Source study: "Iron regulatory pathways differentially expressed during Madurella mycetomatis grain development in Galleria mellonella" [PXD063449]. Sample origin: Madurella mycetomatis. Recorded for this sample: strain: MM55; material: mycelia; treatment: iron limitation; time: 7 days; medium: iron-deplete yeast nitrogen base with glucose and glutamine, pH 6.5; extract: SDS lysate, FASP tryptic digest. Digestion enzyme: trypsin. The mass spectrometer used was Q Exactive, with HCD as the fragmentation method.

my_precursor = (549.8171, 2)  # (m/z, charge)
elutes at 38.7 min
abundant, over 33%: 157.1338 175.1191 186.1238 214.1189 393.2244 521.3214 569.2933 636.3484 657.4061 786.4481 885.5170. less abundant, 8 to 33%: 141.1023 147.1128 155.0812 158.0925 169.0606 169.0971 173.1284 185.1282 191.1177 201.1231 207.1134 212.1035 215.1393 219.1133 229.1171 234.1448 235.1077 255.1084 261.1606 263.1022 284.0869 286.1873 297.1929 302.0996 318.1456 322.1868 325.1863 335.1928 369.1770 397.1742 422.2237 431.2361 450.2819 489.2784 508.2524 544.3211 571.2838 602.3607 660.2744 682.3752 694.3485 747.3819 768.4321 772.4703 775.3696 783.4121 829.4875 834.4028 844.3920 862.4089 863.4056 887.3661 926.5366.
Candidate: NVVEILQQR 0.99
Backbone bonds with an ion: 6 of 8
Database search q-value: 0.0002
Protein match: Plasma membrane ATPase (MMYC01_206915, A0A175VWV0)
Taxon: Madurella mycetomatis
Precursor neutral mass: 1097.620 Da
Marked peaks: y1 = 175.12, y3 = 431.24, y4 = 544.32, y5 = 657.41, y6 = 786.45, y7 = 885.52, b2 = 214.12, y1-NH3 = 158.09, y6-H2O = 768.43, a2 = 186.12